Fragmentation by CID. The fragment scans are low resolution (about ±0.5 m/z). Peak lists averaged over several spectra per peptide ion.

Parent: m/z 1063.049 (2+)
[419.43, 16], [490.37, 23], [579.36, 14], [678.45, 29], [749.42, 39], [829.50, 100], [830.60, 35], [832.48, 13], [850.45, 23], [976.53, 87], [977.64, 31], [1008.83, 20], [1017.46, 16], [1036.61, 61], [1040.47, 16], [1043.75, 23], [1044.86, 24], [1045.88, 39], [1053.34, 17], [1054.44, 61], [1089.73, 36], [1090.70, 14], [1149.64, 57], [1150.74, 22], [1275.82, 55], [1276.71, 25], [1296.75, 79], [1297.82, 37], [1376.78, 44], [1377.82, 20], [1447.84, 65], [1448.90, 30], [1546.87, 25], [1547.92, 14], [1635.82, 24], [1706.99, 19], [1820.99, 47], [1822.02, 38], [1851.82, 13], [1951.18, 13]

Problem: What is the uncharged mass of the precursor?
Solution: M = (m/z − 1.00728) × 2 = 2124.083 Da.

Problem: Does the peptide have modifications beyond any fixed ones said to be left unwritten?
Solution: Yes. Modification list: an iTRAQ 8-plex tag on the N-terminus and carbamidomethylation on C2.

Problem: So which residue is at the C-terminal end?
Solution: Residue: arginine (R).

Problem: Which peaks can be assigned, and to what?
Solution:
ion	m/z
y4	490.37
y7	829.50
y8	976.53
y9	1089.73
y11	1275.82
y12	1376.78
y13	1447.84
y14	1546.87
y15	1706.99
b1	419.43
b2	579.36
b3	678.45
b4	749.42
b5	850.45
b7	1036.61
b8	1149.64
b9	1296.75
b12	1635.82
b15	1951.18
b5-H2O	832.48
prec-H2O^2+	1054.44
y7 M+1	830.60
y8 M+1	977.64
y9 M+1	1090.70
b8 M+1	1150.74
y11 M+1	1276.71
b9 M+1	1297.82
y12 M+1	1377.82
y13 M+1	1448.90
y14 M+1	1547.92

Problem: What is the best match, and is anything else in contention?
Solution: [+304.2054]-NC[+57.0215]VATGEIFPLESEVR - 0.99